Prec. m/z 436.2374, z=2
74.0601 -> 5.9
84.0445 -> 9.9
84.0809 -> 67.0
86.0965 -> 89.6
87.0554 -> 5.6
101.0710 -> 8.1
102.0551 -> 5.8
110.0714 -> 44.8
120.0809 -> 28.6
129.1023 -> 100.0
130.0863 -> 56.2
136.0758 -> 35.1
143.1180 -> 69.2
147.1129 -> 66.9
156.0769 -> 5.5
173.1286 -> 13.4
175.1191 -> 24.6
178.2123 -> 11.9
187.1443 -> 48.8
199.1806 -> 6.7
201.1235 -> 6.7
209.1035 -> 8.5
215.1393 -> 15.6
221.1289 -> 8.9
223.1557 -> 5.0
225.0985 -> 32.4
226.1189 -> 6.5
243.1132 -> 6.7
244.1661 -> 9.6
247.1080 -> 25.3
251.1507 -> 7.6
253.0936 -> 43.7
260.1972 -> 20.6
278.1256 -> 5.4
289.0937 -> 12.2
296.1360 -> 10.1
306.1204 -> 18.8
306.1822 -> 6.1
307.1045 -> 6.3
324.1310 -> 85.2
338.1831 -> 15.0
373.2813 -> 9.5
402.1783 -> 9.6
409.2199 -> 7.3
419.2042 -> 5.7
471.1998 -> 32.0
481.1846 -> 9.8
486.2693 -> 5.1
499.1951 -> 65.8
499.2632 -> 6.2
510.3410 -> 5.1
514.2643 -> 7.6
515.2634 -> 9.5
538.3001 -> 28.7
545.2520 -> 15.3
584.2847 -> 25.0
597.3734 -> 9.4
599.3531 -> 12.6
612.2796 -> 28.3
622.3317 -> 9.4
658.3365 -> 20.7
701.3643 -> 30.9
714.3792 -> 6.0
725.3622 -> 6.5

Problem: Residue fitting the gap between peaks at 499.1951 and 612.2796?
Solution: The spacing of 113.0845 matches leucine or isoleucine (L/I), whose residue mass is 113.0841.

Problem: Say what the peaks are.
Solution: 147.11: y1, 260.20: y2, 373.28: y3, 510.34: y4, 597.37: y5, 499.20: b4, 612.28: b5, 725.36: b6, 129.10: y1-H2O, 130.09: y1-NH3, 481.18: b4-H2O, 84.04: a1, 247.11: a2, 471.20: a4, 584.28: a5, 338.18: internal-SHI, 84.08: immonium K-NH3, 86.10: immonium L/I, 102.06: immonium E, 110.07: immonium H, 136.08: immonium Y

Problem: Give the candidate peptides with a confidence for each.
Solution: (pyro)-EYSHIIK (confidence 0.99)

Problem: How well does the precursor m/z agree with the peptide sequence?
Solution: The calculated m/z is 436.2373, so the error is +0.3 ppm.